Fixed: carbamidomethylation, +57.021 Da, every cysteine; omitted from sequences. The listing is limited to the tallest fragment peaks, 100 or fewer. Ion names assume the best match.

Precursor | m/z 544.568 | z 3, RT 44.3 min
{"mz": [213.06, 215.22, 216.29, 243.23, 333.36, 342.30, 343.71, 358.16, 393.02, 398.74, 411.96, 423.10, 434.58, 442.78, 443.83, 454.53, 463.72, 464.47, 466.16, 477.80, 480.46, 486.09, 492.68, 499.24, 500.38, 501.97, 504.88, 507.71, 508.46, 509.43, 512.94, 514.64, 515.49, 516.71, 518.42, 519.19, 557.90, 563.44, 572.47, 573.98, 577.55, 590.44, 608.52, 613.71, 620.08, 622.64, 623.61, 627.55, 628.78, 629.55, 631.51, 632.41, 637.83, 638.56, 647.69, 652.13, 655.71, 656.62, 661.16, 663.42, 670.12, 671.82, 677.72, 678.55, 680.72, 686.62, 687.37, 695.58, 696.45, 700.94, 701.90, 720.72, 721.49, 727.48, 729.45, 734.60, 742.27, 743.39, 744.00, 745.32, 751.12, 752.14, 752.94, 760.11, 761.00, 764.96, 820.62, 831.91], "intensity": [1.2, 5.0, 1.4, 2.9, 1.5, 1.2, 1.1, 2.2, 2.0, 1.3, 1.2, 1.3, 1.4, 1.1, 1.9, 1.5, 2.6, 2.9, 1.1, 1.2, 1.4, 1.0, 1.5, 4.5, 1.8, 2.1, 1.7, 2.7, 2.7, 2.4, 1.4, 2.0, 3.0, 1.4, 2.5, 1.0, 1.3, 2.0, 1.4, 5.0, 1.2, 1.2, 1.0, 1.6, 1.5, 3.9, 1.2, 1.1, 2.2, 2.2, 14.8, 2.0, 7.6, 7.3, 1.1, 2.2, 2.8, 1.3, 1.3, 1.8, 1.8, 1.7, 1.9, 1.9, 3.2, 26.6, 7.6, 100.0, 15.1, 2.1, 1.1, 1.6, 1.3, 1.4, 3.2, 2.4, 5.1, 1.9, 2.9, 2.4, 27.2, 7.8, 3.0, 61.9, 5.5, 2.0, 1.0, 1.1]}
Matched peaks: none
Suggested sequence: no confident match

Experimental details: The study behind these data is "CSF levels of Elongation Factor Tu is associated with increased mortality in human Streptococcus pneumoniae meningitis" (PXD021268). Biological source: Homo sapiens. The sample: material: cerebrospinal fluid; clinical group: pneumococcal meningitis; time: hospital admission, before antibiotics. The sample was digested using trypsin. Tandem mass spectra were obtained on LTQ Orbitrap by means of CID fragmentation. Fragments were measured at unit resolution, so match them within 0.5 m/z.